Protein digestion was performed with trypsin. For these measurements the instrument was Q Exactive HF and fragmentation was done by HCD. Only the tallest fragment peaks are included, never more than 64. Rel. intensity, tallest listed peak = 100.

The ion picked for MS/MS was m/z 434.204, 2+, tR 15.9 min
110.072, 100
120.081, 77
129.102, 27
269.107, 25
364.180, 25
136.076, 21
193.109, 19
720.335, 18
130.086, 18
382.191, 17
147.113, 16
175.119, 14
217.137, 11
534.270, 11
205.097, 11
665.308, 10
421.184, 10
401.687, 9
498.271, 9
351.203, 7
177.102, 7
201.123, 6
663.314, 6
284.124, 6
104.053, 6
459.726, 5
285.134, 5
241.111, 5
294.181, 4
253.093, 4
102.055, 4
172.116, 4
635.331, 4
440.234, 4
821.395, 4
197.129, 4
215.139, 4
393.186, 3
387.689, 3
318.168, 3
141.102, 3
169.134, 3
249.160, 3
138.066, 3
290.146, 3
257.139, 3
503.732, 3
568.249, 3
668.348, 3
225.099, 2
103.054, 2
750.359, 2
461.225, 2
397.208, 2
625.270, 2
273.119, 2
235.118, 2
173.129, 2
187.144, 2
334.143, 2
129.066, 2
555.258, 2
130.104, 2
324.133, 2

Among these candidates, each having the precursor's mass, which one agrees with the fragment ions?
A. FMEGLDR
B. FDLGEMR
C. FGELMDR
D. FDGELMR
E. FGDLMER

C fits best. The matched b and y ions number 3 for A, 2 for B, 8 for C, 2 for D and 4 for E.

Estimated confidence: 99%
Assigned peaks: immonium E 102.055, immonium M 104.053, immonium F 120.081, y1+ 175.119, a2+ 177.102, b2+ 205.097, y2-NH3+ 273.119, y2+ 290.146, b3+ 334.143, y3+ 421.184, y4+ 534.270, y5+ 663.314, y6+ 720.335